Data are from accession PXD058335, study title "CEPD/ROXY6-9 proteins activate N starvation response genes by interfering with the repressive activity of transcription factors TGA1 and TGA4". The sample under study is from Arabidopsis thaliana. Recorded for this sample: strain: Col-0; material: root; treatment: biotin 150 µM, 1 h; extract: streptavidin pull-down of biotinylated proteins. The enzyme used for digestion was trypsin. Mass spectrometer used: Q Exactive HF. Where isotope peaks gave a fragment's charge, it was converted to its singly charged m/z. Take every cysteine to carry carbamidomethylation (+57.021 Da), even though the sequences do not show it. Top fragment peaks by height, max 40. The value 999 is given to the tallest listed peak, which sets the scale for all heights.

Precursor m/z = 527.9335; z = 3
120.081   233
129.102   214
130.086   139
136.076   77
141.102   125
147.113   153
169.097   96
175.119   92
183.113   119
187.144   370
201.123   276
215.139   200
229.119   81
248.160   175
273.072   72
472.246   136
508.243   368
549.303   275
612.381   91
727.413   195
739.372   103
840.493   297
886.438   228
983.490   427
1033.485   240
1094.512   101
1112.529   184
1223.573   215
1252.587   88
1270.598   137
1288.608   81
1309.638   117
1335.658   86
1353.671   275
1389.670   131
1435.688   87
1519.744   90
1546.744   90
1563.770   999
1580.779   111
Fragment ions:
- y1, 147.113
- y5, 549.303
- y9++, 508.243
- y10, 1112.529
- y12, 1353.671
- b2, 229.119
- b9, 1033.485
- b12, 1288.608
- b13, 1435.688
- y1-H2O, 129.102
- y1-NH3, 130.086
- y10-H2O, 1094.512
- y11-NH3, 1223.573
- y12-H2O, 1335.658
- b12-H2O, 1270.598
- a2, 201.123
- imm. F, 120.081
Best hit: EVIQPTIVDPASFK with a calcium ion in place of two protons (+37.947 Da) (unlocalised)
Assignment confidence: tentative, 40%
Also possible: none of these, tentative, 60%
Observed mass: 1580.779 Da